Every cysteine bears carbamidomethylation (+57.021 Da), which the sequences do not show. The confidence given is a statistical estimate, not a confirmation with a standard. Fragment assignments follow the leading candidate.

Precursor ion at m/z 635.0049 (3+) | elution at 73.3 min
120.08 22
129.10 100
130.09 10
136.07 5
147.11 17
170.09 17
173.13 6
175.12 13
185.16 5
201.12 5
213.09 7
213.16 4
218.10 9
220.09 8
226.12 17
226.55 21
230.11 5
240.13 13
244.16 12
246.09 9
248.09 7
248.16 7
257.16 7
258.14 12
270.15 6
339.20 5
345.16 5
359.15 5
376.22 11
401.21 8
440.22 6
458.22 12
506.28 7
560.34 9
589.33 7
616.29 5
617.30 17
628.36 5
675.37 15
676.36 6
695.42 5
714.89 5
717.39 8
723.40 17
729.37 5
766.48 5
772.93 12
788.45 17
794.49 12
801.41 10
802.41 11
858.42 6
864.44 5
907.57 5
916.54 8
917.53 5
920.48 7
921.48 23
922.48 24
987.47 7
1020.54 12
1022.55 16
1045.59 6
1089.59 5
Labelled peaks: 129.10 y_1-H2O; 130.09 y_1-NH3; 147.11 y_1; 257.16 y_2-H2O; 258.14 y_2-NH3; 359.15 b_3; 376.22 y_3; 440.22 b_4-H2O; 458.22 b_4; 560.34 y_5; 616.29 b_6; 675.37 y_6; 714.89 y_13-NH3^2; 723.40 y_13^2; 729.37 b_7; 772.93 y_14^2; 788.45 y_7; 858.42 b_8; 916.54 y_8; 987.47 b_9; 1045.59 y_9
Hits: {"DDKVSALEEKLDALTQK": "99%"}
PTMs: none; Elemental formula: C81H139N21O31; Calculated monoisotopic mass: 1901.9946 Da; Error: -0.9 ppm; Matched intensity: 41%; Bonds covered: 11 of 16; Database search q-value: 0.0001; Observed mass: 1901.993 Da

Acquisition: The sample was obtained from Fervidobacterium pennivorans DSM 9078. Conditions of this sample: strain: DSM 9078; genome: CP003260. Proteins were proteolysed with trypsin. The experiment used Orbitrap Exploris 480 as its mass spectrometer.